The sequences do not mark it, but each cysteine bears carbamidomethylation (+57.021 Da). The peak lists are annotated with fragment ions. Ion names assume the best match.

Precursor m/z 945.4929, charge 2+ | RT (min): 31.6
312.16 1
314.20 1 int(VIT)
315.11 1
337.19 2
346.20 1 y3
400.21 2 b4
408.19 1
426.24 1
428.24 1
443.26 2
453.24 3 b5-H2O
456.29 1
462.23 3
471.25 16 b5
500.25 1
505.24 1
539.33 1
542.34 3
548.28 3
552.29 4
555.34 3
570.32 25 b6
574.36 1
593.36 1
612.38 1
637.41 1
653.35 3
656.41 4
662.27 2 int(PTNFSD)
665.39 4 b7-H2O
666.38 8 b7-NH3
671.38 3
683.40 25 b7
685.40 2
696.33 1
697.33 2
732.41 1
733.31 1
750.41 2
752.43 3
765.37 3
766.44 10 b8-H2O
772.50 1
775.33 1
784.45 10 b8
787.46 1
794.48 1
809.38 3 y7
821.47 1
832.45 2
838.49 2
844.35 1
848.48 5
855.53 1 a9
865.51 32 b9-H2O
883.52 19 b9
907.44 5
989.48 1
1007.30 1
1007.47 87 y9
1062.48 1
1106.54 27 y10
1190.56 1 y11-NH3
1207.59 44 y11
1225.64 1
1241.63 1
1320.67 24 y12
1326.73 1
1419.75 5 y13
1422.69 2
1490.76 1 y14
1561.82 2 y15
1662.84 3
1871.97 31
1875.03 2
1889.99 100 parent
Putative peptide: QVTAAVITVPTNFSDAQK (near certain)
Modifications: none
Molecular formula: C83H136N22O28
Error: -9.6 ppm
Explained intensity: 78%
Backbone bonds with an ion: 9 of 17
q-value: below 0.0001
Residues whose order the peaks leave open: Q1-T3, P10-T11, N12-D15, A16-K18

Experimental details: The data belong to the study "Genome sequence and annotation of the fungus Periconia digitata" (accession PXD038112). The sample material stems from Periconia digitata. Sample conditions: strain: Y3 (CNCM I-4278); material: mycelium. Protein digestion was performed with trypsin. Mass spectrometer: timsTOF Pro.